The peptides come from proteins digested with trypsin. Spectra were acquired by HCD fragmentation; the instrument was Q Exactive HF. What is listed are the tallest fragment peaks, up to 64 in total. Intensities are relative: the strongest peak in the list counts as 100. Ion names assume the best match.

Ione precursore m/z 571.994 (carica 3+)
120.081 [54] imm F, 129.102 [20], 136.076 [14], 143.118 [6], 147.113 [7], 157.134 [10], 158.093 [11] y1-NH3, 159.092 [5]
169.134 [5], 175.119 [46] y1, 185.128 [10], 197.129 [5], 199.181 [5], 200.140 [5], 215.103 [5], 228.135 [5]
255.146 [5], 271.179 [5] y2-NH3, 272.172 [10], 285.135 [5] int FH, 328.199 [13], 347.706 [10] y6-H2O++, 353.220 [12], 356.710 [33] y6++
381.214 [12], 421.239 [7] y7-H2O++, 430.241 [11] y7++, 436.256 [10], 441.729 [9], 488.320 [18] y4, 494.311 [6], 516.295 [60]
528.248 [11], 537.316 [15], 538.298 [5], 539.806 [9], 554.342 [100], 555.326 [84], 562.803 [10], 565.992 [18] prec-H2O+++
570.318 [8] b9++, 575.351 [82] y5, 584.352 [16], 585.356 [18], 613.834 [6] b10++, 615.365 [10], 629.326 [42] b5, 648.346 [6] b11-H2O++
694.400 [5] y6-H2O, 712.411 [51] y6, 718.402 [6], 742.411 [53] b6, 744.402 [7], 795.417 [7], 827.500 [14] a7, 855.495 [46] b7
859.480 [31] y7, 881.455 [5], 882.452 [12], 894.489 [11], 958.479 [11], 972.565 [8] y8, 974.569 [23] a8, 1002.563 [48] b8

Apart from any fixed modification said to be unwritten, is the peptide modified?
No modifications to list.

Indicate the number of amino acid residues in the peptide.
The peptide has 14 residues.

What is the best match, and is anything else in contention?
#1 LRETEILFHSSLLR (prob. 0.99)

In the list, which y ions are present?
y1, y4, y5, y6, y7 and y8.

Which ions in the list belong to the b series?
b5, b6, b7, b8, b9 and b10.

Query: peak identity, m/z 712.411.
m/z 712.411 = y6; the last 6 residues (HSSLLR), charge 1+.

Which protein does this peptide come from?
Nucleolar protein 6 (NOL6, Q9H6R4), residues 72 to 85.